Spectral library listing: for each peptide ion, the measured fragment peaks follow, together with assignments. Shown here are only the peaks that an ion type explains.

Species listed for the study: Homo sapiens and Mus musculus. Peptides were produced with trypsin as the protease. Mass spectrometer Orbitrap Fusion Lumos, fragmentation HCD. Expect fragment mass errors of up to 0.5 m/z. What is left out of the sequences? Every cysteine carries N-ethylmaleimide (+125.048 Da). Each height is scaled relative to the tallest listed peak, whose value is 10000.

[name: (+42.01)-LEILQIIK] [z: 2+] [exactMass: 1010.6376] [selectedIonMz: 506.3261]
m/z        Int.       assignment
--------------------------------
128.2      10000      a1+
147.2      1182       y1+
156.1      2756       b1+
242.2      1761       y2-H2O+
257.1      3831       a2+
260.2      667        y2+
285.2      3142       b2+
373.4      1299       y3+
398.3      1039       b3+
501.3      1117       y4+
614.4      3049       y5+
615.4      1121       y5+ isotope
727.5      5215       y6+
728.5      2788       y6+ isotope
856.5      2812       y7+
857.5      980        y7+ isotope
Estimated confidence: 0.90